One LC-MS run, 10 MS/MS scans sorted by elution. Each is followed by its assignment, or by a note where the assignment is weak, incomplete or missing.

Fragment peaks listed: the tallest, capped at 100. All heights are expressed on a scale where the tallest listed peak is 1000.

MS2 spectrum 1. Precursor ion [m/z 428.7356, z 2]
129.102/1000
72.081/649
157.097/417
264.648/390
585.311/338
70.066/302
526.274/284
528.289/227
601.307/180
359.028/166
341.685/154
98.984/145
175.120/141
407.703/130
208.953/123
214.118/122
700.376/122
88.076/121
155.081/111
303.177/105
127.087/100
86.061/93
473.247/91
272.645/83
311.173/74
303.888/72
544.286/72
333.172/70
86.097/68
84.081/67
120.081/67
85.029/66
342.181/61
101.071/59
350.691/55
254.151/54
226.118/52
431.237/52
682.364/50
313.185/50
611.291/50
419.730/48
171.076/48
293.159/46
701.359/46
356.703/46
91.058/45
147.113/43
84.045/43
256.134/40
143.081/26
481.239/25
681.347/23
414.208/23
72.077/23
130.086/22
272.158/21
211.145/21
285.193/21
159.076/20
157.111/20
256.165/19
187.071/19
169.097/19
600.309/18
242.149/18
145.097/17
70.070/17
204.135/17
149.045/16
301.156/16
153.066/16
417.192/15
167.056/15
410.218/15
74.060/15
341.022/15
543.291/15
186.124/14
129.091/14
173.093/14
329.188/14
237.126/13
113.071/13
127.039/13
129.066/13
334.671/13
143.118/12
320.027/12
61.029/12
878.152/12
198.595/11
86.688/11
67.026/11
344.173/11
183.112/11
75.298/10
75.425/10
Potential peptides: {"GVVGP(ox)QGAR": 0.70, "another sequence or form": 0.30}
Observed mass: 855.457 Da
Assignments:
mz,ion
129.102,a2
72.081,V immonium
157.097,b2
70.066,P immonium
601.307,y6
175.120,y1
700.376,y7
303.177,y3
272.645,y5(2+)
544.286,y5
342.181,y7-NH3(2+)
101.071,Q immonium
350.691,y7(2+)
431.237,y4
313.185,b4
419.730,precursor-H2O(2+)
171.076,int GP(ox)
84.045,Q-NH3 immonium
143.081,int GP(ox)-CO
414.208,y4-NH3
285.193,a4
256.165,b3
301.156,y6(2+)
129.066,int GA

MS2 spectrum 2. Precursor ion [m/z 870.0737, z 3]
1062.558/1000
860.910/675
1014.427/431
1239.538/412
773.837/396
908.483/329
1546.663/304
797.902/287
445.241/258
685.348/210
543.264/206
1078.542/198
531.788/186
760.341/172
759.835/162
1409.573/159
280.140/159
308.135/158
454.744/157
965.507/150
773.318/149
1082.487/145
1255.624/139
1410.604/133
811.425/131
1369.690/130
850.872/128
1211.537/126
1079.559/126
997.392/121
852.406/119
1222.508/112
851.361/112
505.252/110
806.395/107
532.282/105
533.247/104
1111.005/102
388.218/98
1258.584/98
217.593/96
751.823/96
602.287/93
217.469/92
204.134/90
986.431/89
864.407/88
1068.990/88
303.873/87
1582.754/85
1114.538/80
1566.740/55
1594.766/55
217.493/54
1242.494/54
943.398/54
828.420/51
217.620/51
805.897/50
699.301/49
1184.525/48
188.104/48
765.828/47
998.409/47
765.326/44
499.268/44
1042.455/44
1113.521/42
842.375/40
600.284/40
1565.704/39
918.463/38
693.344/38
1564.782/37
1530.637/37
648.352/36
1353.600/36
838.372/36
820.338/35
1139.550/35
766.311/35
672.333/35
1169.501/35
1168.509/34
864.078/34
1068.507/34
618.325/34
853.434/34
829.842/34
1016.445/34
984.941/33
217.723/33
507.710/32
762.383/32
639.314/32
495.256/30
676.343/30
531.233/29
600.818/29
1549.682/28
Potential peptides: {"GDRGENGSP(ox)GAPGAP(ox)GHPGPP(ox)GPVGPSGK": 0.35, "another sequence or form": 0.65}
Observed mass: 2607.199 Da
Assignments:
mz,ion
1062.558,y12
1014.427,b11
1239.538,b14
773.837,b17(2+)
908.483,y10
1546.663,b17
797.902,y18(2+)
445.241,y5
685.348,y15(2+)
531.788,y12(2+)
308.135,int P(ox)GH
454.744,y10(2+)
965.507,y11
773.318,b8
1082.487,b24(2+)
811.425,y9
1369.690,y15
850.872,b19(2+)
1211.537,a14
997.392,b11-NH3
1222.508,b14-NH3
533.247,int PGAP(ox)GH
1111.005,b25(2+)
388.218,y4
204.134,y2
986.431,a11
864.407,precursor-NH3(3+)
943.398,b10
765.828,b17-NH3(2+) iso1
765.326,b17-NH3(2+)
918.463,y21(2+)
1168.509,b13
864.078,precursor-H2O(3+)
507.710,b11(2+)
495.256,int PVGPSG
676.343,y15-H2O(2+)

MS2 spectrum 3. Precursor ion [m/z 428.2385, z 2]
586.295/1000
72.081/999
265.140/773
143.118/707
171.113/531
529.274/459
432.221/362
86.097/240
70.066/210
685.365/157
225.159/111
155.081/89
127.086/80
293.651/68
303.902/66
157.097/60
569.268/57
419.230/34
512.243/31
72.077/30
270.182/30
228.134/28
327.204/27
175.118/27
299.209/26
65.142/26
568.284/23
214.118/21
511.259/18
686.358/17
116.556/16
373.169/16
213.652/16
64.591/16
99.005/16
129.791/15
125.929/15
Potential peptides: {"GLVGPP(ox)GSR": 0.70, "another sequence or form": 0.30}
Observed mass: 854.462 Da
Assignments:
mz,ion
586.295,y6
72.081,V immonium
265.140,y5(2+)
143.118,a2
171.113,b2
529.274,y5
432.221,y4
86.097,L/I immonium
70.066,P immonium
685.365,y7
155.081,int GP
127.086,int GP-CO
293.651,y6(2+)
157.097,int VG
569.268,y6-NH3
419.230,precursor-H2O(2+)
512.243,y5-NH3
270.182,b3
327.204,b4
175.118,y1
299.209,a4
568.284,y6-H2O
511.259,y5-H2O

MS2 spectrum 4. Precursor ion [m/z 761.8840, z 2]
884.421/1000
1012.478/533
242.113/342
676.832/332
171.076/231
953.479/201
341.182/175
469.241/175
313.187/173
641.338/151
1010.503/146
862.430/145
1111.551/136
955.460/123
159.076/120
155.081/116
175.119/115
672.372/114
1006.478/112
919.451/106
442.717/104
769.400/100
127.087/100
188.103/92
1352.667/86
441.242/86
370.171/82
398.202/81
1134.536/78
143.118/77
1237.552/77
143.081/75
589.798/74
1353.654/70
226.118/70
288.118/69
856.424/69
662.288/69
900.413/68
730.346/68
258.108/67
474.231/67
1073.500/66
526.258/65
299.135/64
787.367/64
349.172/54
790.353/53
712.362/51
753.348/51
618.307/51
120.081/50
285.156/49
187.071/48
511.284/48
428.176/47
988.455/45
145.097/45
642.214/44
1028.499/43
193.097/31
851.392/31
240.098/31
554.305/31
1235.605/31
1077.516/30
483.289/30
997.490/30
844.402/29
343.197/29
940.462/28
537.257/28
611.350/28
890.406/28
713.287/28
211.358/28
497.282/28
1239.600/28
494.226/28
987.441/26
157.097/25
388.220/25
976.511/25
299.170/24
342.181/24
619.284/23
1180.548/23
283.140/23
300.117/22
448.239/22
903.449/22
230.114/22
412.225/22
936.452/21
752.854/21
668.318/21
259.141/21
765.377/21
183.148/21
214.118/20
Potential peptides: {"GIP(ox)GAVGAPGPAGASGDR": 0.90}
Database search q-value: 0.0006 | Observed mass: 1521.753 Da
Assignments:
mz,ion
884.421,y10
1012.478,y12
242.113,int P(ox)GA
676.832,y16(2+)
341.182,b4
469.241,int P(ox)GAVGA
313.187,a4
1111.551,y13
955.460,y11
175.119,y1
442.717,y10(2+)
1352.667,y16
398.202,int P(ox)GAVG
143.118,a2
226.118,int GAP
730.346,y8
787.367,y9
285.156,int GAVG
511.284,b6
483.289,a6
1239.600,y15
299.170,int AVGA
283.140,int GAPG
412.225,b5
668.318,y16-NH3(2+)

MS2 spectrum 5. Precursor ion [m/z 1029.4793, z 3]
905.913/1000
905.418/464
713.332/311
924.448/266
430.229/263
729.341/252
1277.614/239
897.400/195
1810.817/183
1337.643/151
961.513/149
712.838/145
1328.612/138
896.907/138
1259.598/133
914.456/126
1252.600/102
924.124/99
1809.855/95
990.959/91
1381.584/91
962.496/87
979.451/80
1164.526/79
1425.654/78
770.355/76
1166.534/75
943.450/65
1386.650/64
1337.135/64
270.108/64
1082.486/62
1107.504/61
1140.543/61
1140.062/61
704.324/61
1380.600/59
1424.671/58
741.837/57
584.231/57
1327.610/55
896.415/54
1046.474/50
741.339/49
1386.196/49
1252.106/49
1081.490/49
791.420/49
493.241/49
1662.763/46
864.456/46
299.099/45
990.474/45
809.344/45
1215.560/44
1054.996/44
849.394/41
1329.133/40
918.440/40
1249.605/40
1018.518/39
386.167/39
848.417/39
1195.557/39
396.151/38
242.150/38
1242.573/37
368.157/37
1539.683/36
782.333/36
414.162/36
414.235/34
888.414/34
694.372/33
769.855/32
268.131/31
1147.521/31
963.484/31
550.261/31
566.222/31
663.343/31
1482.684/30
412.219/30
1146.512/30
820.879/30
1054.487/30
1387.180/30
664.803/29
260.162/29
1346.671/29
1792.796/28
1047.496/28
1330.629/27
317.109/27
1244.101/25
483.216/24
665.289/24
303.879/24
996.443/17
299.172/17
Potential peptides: {"GDSGPP(ox)GPQGLQGIP(ox)GTGGPP(ox)GENGKP(ox)GEP(ox)GP(ox)K": 0.40, "another sequence or form": 0.60}
Observed mass: 3085.416 Da
Assignments:
mz,ion
905.913,y19(2+) iso1
905.418,y19(2+)
430.229,y4
729.341,y7
1277.614,b14
1337.643,y28(2+) iso1
712.838,y14(2+)
1328.612,y28-NH3(2+)
896.907,y19-NH3(2+)
1259.598,b14-H2O
914.456,y9
1252.600,y26(2+) iso1
1809.855,y19
979.451,b11
1164.526,b13
1337.135,y28(2+)
1107.504,b12
704.324,y14-NH3(2+)
1424.671,y14
741.837,y15(2+) iso1
584.231,b7
1327.610,y13
896.415,y19-H2O(2+)
741.339,y15(2+)
1252.106,y26(2+)
493.241,int PP(ox)GPQ
1662.763,b19
299.099,b4-H2O
990.474,y21(2+)
809.344,b9
1054.996,y22(2+) iso1
386.167,a5
396.151,b5-H2O
242.150,y2-H2O
414.162,b5
769.855,y16(2+)
268.131,int GPP(ox)
1147.521,b13-NH3
550.261,int PP(ox)GPQG
566.222,b7-H2O
412.219,y4-H2O
1146.512,b13-H2O
1054.487,y22(2+)
260.162,y2
1792.796,y19-NH3
317.109,b4
483.216,int P(ox)GTGGP
299.172,y3-H2O

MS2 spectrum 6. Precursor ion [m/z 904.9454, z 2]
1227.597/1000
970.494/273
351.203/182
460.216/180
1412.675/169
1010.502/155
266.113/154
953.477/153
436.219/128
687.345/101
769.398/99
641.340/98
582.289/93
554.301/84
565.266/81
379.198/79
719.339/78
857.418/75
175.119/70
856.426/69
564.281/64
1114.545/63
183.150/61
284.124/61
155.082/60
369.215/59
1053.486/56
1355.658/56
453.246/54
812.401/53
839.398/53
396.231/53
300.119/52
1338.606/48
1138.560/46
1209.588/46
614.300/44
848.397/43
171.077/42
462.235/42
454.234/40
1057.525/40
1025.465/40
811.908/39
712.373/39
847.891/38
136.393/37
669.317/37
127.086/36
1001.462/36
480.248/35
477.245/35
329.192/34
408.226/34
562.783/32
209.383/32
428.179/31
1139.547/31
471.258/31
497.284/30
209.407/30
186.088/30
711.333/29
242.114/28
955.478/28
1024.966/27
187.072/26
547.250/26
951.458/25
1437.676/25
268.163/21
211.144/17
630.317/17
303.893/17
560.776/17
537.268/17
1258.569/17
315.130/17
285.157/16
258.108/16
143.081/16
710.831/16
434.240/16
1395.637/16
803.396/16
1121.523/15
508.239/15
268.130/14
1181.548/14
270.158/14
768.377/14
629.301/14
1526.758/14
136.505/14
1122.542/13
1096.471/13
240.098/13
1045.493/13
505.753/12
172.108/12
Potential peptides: {"EGPLGQP(ox)GSP(ox)GLGGLP(ox)GDR": 0.75, "another sequence or form": 0.25}
Observed mass: 1807.876 Da
Assignments:
mz,ion
1227.597,y13
970.494,y10
460.216,y4
1412.675,y15
266.113,b3-H2O
953.477,y10-NH3
436.219,b5-H2O
687.345,y7
582.289,b6
565.266,b6-NH3
379.198,b4-H2O
175.119,y1
564.281,b6-H2O
1114.545,y12
183.150,int PL-CO
284.124,b3
155.082,int GP
1355.658,y14
839.398,b9
1209.588,y13-H2O
614.300,y13(2+)
171.077,int P(ox)G
454.234,b5
1057.525,y11
811.908,y17(2+)
669.317,y14-H2O(2+)
127.086,int GP-CO
477.245,y10-NH3(2+)
428.179,int P(ox)GSP(ox)G
186.088,int GQ
242.114,int QP(ox)
187.072,b2
268.163,int GPL
211.144,int PL
630.317,y6
315.130,int GSP(ox)G
285.157,int GLGG
258.108,int P(ox)GS
143.081,int P(ox)G-CO
1395.637,y15-NH3
803.396,y17-NH3(2+)
1122.542,b12
240.098,int P(ox)GS-H2O

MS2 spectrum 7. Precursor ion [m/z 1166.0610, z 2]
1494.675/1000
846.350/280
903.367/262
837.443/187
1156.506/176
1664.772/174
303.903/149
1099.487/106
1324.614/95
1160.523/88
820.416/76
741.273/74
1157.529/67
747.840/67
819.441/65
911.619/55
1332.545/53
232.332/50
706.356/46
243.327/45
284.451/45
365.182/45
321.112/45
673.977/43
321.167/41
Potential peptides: {"DGLQGPVGLP(ox)GPAGPVGP(ox)P(ox)GEDGDK": 0.40, "another sequence or form": 0.60}
Observed mass: 2330.107 Da
Assignments:
mz,ion
1494.675,y16
846.350,y8
903.367,y9
837.443,b9
1156.506,y12
1664.772,y18
1099.487,y11
1324.614,y14
820.416,b9-NH3
1157.529,precursor-NH3(2+)
747.840,y16(2+)
819.441,b9-H2O
706.356,b8-H2O

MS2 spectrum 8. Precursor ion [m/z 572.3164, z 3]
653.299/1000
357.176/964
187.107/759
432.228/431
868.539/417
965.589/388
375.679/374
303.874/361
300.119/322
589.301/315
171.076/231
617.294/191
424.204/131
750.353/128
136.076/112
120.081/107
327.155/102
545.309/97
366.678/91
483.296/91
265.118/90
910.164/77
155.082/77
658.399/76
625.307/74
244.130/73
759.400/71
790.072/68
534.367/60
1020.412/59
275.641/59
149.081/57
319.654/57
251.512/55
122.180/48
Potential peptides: {"GDRGPP(ox)GPPPLILPGMK": 0.35, "another sequence or form": 0.65}
Observed mass: 1713.927 Da
Assignments:
mz,ion
653.299,b7
432.228,y4
868.539,y8
965.589,y9
375.679,b8(2+)
171.076,int P(ox)G
424.204,b9(2+)
750.353,b8
327.155,b7(2+)
545.309,y5
366.678,b8-H2O(2+)
483.296,y9(2+)
155.082,int GP
658.399,y6
625.307,a7
534.367,int PPLIL

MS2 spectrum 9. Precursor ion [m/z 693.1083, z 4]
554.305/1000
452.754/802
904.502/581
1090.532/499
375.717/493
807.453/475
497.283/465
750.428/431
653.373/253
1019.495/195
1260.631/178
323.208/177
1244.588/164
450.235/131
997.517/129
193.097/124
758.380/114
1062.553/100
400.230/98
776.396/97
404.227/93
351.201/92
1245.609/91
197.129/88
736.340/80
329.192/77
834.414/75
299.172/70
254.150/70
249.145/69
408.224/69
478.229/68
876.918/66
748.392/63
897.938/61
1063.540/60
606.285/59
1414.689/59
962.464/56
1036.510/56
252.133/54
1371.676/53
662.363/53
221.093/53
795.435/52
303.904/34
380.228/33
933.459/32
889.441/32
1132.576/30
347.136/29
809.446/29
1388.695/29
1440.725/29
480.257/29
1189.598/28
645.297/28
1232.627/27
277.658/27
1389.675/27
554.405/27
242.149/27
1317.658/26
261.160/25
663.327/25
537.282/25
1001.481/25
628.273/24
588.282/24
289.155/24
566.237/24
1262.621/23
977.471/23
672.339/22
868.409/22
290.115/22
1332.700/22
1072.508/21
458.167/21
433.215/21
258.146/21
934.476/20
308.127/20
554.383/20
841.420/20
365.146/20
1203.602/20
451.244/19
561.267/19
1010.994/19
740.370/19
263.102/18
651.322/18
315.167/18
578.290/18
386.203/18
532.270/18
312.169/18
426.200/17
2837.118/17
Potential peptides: {"GYSGLQGLP(ox)GLAGLHGDQGAPGPVGPAGPR": 0.70, "another sequence or form": 0.30}
Observed mass: 2768.404 Da
Assignments:
mz,ion
554.305,y6
452.754,y10(2+)
904.502,y10
375.717,y8(2+)
807.453,y9
497.283,y5
750.428,y8
653.373,y7
450.235,a5
997.517,y22(2+)
193.097,a2
758.380,b8-H2O
400.230,y4
776.396,b8
404.227,y9(2+)
351.201,int PGPV
197.129,int PV
329.192,y3
299.172,int GLQ
254.150,int GPV
249.145,y5(2+)
408.224,int PGPVG
478.229,b5
897.938,b19(2+)
606.285,b6
252.133,int PGP
221.093,b2
933.459,b20(2+)
889.441,b9
347.136,b4-H2O
480.257,y5-NH3
645.297,b7-H2O
277.658,y6(2+)
242.149,int LQ
537.282,y6-NH3
1001.481,b22-H2O(2+)
588.282,b6-H2O
290.115,b3-H2O
258.146,int SGL
308.127,b3
365.146,b4
578.290,a6
386.203,int SGLQ
312.169,y3-NH3

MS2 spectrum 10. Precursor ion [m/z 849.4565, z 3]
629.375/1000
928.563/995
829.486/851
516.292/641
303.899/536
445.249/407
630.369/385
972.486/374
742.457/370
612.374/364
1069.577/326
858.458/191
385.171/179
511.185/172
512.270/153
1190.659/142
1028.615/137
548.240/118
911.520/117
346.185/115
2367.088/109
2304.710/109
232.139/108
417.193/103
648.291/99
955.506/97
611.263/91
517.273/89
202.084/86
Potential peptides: {"N(deam)SITLTNLNPGTEYVVSIIAVNGR": 0.80, "NSITLTN(deam)LNPGTEYVVSIIAVNGR": 0.05, "another sequence or form": 0.15}
Positional isomers that this scan does not fully resolve.
Observed mass: 2545.348 Da
Assignments (best match):
mz,ion
629.375,y6
928.563,y9
829.486,y8
516.292,y5
445.249,y4
972.486,b9
742.457,y7
858.458,b8
385.171,int PGTE
512.270,b5-H2O
911.520,y9-NH3
346.185,y3
232.139,y2
417.193,b4

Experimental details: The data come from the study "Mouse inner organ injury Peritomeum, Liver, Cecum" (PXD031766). The sample material stems from Mus musculus. Proteins were proteolysed with trypsin. Mass spectrometer Q Exactive HF, fragmentation HCD.